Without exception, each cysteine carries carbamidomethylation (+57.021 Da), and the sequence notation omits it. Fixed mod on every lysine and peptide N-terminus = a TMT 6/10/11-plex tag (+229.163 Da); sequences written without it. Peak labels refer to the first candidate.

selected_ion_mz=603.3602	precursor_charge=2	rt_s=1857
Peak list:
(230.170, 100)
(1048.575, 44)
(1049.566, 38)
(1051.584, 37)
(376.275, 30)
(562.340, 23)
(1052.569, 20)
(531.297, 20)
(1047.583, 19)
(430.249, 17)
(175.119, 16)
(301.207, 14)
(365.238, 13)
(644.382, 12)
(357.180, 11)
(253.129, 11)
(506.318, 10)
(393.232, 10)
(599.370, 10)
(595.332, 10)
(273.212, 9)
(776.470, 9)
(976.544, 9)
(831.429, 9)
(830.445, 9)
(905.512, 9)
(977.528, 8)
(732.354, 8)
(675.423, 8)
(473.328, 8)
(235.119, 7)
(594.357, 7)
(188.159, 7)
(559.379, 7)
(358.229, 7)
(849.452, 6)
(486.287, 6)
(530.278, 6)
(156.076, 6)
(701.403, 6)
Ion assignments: y1 (376.275) | y3 (562.340) | y4 (675.423) | y5 (776.470) | y6 (905.512) | b1 (301.207) | b2 (430.249) | b3 (531.297) | b4 (644.382) | b5 (701.403) | b6 (830.445) | a1 (273.212) | precursor-18^2+ (594.357) | cleaved tag (230.170)
Candidate peptides: {"AETIGEK": "very strong"}
Mods: only the fixed ones
Chemical formula: C47[13C]8H94N10[15N]2O17
Monoisotopic mass: 1204.7069 Da
Explained intensity: 44%
Bonds covered: 6 of 6
Neutral mass: 1204.706 Da

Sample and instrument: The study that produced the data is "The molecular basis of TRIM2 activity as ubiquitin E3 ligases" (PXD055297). Species in the dataset: Homo sapiens and Mus musculus. Lysis, reduction/alkylation, SP3 trypsin digestion, TMT isobaric labelling, pooling, offline high pH reversed-phase fractionation; nanoLC C18 with DDA on Orbitrap Fusion Lumos, positive mode. Experimental condition: method: TMT isobaric labelling, high pH reversed-phase fractionation, nanoLC-MS/MS DDA; fraction: fraction 10. Proteins were proteolysed with trypsin. Fragmentation was done with HCD.